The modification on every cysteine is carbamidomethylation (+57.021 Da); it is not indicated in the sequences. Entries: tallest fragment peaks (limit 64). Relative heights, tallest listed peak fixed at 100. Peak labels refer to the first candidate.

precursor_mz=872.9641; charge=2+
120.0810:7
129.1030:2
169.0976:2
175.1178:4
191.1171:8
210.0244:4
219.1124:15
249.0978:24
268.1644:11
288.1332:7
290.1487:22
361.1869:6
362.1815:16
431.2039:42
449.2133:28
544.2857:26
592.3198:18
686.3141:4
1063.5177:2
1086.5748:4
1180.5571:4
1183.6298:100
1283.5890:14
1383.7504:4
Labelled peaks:
175.12	y1 +R
1086.57	y10
1183.63	y11 +P
592.32	y11++
1383.75	y13 +SL
249.10	b2 +(pyro)-QH
362.18	b3 +I
449.21	b4 +S
431.20	b4-H2O
544.29	b5-H2O
Top hit: (pyro)-QHISLPPEALATTEVR
Confidence: 90%
Other candidates: none close
Modifications: cyclisation to pyroglutamate on the N-terminus | Molecular formula: C77H125N21O25 | Theoretical neutral mass: 1743.9155 Da | Protein match: Agglutination protein (tolC, Q88EE6) | Residues: 428-443 | Measured neutral mass: 1743.914 Da | Order not shown by the fragments: Q1-H2, P7-V15

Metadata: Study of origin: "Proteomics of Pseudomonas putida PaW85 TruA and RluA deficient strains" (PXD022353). Organism of origin: Pseudomonas putida KT2440. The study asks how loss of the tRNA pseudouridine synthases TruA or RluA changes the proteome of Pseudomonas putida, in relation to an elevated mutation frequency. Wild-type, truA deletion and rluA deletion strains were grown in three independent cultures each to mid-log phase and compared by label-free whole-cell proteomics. Recorded for this sample: strain: PaW85 (KT2440 isogenic); material: whole cells; genotype: wild type; medium: M9 glucose + casamino acids; time: mid-log phase. Proteolysis was carried out with trypsin. The experiment used LTQ Orbitrap XL as its mass spectrometer.